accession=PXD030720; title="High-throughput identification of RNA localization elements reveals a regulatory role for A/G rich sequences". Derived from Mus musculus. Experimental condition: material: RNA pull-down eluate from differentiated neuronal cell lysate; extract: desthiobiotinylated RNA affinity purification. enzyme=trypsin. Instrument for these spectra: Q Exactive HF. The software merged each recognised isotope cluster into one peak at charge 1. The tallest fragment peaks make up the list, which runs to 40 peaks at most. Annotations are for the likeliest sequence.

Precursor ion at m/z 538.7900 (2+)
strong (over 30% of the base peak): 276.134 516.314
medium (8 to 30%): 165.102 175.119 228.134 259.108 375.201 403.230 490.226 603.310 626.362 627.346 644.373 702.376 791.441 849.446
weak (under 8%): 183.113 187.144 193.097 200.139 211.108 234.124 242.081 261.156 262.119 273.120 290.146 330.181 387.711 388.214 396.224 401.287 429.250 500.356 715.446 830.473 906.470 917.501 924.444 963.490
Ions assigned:
261.156,y2
490.226,y4
603.310,y5
849.446,y7
963.490,y8
228.134,b2
375.201,b3
702.376,b6
211.108,b2-17
200.139,a2
Best match: INFVIDNNK
How sure: 0.99
PTMs: none; Molecular formula: C48H77N13O15; Theoretical neutral mass: 1075.5662 Da; Explained intensity: 23%; From protein: Cold shock domain-containing protein E1 (Csde1, Q91W50); Organism: Mus musculus; Precursor neutral mass: 1075.565 Da; Order not fixed by the main ion series: N8-K9